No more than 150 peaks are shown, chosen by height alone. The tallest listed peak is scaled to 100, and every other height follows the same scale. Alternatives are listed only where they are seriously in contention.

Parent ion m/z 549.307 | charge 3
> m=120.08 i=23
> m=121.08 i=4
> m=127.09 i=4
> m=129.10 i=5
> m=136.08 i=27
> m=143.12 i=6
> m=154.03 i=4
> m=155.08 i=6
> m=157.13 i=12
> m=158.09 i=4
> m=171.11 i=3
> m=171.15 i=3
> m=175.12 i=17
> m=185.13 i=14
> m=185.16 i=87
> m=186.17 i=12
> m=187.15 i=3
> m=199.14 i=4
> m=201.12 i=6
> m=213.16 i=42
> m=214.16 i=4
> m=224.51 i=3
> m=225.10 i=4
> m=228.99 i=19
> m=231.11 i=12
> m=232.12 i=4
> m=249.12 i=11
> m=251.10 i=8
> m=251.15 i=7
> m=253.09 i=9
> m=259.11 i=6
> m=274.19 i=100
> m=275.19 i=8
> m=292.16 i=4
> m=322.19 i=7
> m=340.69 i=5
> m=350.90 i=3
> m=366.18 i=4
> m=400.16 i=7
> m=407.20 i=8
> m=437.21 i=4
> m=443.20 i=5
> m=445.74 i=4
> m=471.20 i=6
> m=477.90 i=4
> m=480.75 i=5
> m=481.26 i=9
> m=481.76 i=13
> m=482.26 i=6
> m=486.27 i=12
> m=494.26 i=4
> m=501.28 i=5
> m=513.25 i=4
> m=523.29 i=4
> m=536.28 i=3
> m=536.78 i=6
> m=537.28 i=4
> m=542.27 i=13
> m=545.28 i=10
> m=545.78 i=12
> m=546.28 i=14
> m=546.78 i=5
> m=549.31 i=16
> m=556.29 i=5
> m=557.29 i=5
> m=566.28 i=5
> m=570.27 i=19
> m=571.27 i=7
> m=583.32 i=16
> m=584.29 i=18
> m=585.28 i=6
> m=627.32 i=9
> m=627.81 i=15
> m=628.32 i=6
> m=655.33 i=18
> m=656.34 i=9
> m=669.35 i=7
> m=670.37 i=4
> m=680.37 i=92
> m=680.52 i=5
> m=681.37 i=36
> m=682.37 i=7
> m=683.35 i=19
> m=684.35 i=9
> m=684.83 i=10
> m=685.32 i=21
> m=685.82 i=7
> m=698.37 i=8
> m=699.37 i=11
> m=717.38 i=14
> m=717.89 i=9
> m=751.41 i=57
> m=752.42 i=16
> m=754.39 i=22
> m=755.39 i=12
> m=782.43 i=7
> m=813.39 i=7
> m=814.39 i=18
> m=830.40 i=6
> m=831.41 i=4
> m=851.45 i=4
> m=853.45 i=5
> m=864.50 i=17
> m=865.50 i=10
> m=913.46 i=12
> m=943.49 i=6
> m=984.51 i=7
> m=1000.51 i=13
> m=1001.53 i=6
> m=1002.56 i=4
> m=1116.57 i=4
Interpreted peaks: 120.08 -> F immonium; 121.08 -> F immonium isotope; 143.12 -> internal VA-CO; 157.13 -> internal LA-CO; 158.09 -> y1-NH3; 171.11 -> internal VA; 171.15 -> internal VV-CO; 175.12 -> y1; 185.13 -> internal LA; 185.16 -> a2; 186.17 -> a2 isotope; 199.14 -> internal VV; 213.16 -> b2; 214.16 -> b2 isotope; 225.10 -> internal DH-CO; 251.15 -> internal HL; 253.09 -> internal DH; 274.19 -> y2; 275.19 -> y2 isotope; 292.16 -> y5²⁺; 322.19 -> internal HLA; 340.69 -> y6²⁺; 366.18 -> internal DHL; 407.20 -> internal PPPD; 471.20 -> internal AFDH; 486.27 -> y4; 501.28 -> y9²⁺; 513.25 -> internal FDHL; 523.29 -> b10-H2O²⁺; 549.31 -> precursor³⁺; 566.28 -> y5-NH3; 583.32 -> y5; 680.37 -> y6; 681.37 -> y6 isotope; 682.37 -> y6 2nd isotope; 717.38 -> y13²⁺; 717.89 -> y13²⁺ isotope; 751.41 -> y7; 782.43 -> b7; 864.50 -> y8; 865.50 -> y8 isotope; 984.51 -> y9-NH3; 1116.57 -> y10
ID: IVVAFDHLAPPPDVR, probability 0.99
Elemental formula: C77H120N20O20 | Monoisotopic mass: 1644.8988 Da | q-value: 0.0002 | Residues whose order the peaks leave open: I1-V2, V3-F5, P12-D13

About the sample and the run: Experimental condition: organism: Metallosphaera javensis; material: whole cells; treatment: none (host monoculture). The protease here was trypsin. The spectra come from Orbitrap Exploris 480, and fragmentation was by HCD.